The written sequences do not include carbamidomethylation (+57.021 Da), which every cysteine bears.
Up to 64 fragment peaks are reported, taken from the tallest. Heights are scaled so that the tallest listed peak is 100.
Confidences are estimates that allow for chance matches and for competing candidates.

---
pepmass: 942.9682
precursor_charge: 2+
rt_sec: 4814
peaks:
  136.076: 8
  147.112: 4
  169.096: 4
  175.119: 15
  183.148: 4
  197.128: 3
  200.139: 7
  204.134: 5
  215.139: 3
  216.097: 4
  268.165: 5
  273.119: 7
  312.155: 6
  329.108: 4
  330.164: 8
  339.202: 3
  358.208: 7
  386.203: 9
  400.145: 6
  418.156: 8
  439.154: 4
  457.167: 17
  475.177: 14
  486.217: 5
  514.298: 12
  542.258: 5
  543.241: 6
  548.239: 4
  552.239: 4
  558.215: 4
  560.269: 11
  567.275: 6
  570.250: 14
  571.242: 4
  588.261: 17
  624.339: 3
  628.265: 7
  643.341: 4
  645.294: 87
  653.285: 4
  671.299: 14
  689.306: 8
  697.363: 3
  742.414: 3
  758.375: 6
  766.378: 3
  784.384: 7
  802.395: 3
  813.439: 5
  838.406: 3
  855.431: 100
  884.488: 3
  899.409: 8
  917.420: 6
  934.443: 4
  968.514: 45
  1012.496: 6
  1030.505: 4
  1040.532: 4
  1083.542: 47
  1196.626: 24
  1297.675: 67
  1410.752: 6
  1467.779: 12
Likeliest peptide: SDSGAGITIDLPLPGSNDR
Confidence: near certain
Other candidates: none close
PTMs: none | Elemental formula: C78H129N23O31 | Monoisotopic mass: 1883.9225 Da | Error: -0.3 ppm | Matched intensity: 82% | Bond coverage: 11 of 18 | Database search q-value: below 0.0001 | Measured neutral mass: 1883.922 Da | Order taken from the database: S1-A5, G15-D18
What each peak is: 175.119 [y1], 197.128 [int(IT-H2O)], 215.139 [int(IT)], 216.097 [int(SGA)], 268.165 [int(LPG)], 273.119 [y2-NH3], 312.155 [int(TID-H2O)], 329.108 [b4-H2O], 330.164 [int(TID)], 400.145 [b5-H2O], 418.156 [b5], 457.167 [b6-H2O], 475.177 [b6], 548.239 [y5], 560.269 [a7], 570.250 [b7-H2O], 588.261 [b7], 628.265 [y6-NH3], 645.294 [y6], 671.299 [b8-H2O], 689.306 [b8], 697.363 [y13-NH3++], 758.375 [y7], 784.384 [b9-H2O], 802.395 [b9], 838.406 [y8-NH3], 855.431 [y8], 899.409 [b10-H2O], 917.420 [b10], 968.514 [y9], 1012.496 [b11-H2O], 1030.505 [b11], 1083.542 [y10], 1196.626 [y11], 1297.675 [y12], 1410.752 [y13], 1467.779 [y14]

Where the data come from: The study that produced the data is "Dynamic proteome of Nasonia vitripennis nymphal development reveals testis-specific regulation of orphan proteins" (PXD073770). Source species: Nasonia vitripennis. Digestion protease: trypsin. These spectra were measured on Q Exactive HF.